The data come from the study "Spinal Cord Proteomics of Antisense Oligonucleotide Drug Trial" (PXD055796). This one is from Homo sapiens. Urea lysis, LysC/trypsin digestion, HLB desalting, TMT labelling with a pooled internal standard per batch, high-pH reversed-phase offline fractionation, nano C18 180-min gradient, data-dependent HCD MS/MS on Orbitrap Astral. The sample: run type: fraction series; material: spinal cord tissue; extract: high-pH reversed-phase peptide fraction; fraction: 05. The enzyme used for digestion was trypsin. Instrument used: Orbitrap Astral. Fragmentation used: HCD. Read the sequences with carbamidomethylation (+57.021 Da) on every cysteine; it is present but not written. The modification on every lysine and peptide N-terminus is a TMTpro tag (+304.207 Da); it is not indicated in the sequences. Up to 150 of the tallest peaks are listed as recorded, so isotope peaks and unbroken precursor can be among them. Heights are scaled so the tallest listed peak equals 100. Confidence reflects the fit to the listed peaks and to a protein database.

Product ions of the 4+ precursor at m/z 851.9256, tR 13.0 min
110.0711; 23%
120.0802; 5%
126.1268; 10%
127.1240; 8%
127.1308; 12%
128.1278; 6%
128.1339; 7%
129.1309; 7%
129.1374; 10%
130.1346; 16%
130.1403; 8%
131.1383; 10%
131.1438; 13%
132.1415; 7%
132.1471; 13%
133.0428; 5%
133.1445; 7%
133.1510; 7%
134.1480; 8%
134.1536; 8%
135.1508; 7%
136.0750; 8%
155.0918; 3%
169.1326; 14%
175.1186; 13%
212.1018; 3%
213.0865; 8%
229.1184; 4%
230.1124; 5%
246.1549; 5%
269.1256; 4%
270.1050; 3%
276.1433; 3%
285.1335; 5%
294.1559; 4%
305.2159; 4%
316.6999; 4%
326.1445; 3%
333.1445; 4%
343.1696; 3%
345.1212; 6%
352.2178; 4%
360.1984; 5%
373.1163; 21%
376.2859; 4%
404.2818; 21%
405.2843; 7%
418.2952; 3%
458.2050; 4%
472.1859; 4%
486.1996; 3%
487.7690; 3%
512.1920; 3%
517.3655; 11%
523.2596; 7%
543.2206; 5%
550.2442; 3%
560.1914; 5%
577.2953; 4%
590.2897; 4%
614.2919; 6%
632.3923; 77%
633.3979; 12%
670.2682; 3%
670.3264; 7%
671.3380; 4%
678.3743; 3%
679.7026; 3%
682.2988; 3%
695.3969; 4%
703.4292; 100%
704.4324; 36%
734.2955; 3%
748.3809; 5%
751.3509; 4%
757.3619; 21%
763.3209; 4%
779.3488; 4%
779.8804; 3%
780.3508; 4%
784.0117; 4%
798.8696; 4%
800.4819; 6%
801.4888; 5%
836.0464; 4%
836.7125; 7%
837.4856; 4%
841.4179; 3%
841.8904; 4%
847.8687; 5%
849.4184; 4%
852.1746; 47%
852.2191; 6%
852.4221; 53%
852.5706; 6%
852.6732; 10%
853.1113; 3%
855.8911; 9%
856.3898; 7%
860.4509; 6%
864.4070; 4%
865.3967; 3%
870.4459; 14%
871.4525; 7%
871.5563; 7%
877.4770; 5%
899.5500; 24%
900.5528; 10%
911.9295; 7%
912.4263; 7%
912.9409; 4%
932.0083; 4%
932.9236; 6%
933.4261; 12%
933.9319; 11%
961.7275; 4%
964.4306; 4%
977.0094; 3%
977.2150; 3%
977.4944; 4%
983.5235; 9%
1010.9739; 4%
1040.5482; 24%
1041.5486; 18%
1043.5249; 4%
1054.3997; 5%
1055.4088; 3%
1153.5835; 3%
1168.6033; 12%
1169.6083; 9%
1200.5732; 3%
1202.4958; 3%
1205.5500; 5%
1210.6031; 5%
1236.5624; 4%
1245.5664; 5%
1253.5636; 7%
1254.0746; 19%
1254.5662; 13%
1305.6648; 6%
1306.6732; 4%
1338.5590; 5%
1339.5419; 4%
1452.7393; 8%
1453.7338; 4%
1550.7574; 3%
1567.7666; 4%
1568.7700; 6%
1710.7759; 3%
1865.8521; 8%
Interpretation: VLDAPVPDCLGVHCDFHQGLLSFYNAR, near certain
Monoisotopic mass: 3403.6766 Da
Explained intensity: 68%
Bond coverage: 22 of 26
Protein match: Fibronectin type III and SPRY domain-containing protein 1 (FSD1, Q9BTV5)
Organism: Homo sapiens
Fragment ions:
ion	m/z
imm. H	110.0711
imm. F	120.0802
reporter ion	126.1268
reporter ion	127.1240
reporter ion	127.1308
reporter ion	128.1278
reporter ion	128.1339
reporter ion	129.1309
reporter ion	129.1374
reporter ion	130.1346
reporter ion	130.1403
reporter ion	131.1383
reporter ion	131.1438
reporter ion	132.1415
reporter ion	132.1471
imm. C(cam)	133.0428
reporter ion	133.1445
reporter ion	133.1510
reporter ion	134.1480
reporter ion	134.1536
reporter ion	135.1508
imm. Y	136.0750
y1+	175.1186
int. PD	213.0865
int. LD	229.1184
y2+	246.1549
int. FH	285.1335
int. GVH	294.1559
whole tag	305.2159
y3-NH3+	343.1696
y3+	360.1984
int. PDC	373.1163
a1+	376.2859
b1+	404.2818
b1+ iso1	405.2843
int. VPDC	472.1859
int. PDCL	486.1996
int. VHCD	512.1920
b2+	517.3655
y4+	523.2596
int. PDCLG	543.2206
int. HCDF	560.1914
b3+	632.3923
b3+ iso1	633.3979
y5+	670.3264
b4+	703.4292
b4+ iso1	704.4324
y6+	757.3619
b5+	800.4819
b5+ iso1	801.4888
y21+++	836.0464
y14-NH3++	855.8911
y14-NH3++ iso1	856.3898
y14++	864.4070
y7+	870.4459
y7+ iso1	871.4525
a6+	871.5563
b6+	899.5500
b6+ iso1	900.5528
y15++	932.9236
y15++ iso1	933.4261
y15++ iso2	933.9319
y8+	983.5235
y17++	1010.9739
y9+	1040.5482
y9+ iso1	1041.5486
y10+	1168.6033
y10+ iso1	1169.6083
y21++	1253.5636
y21++ iso1	1254.0746
y21++ iso2	1254.5662
y11+	1305.6648
y11+ iso1	1306.6732
y12+	1452.7393
y12+ iso1	1453.7338
y13+	1567.7666
y13+ iso1	1568.7700
y14-NH3+	1710.7759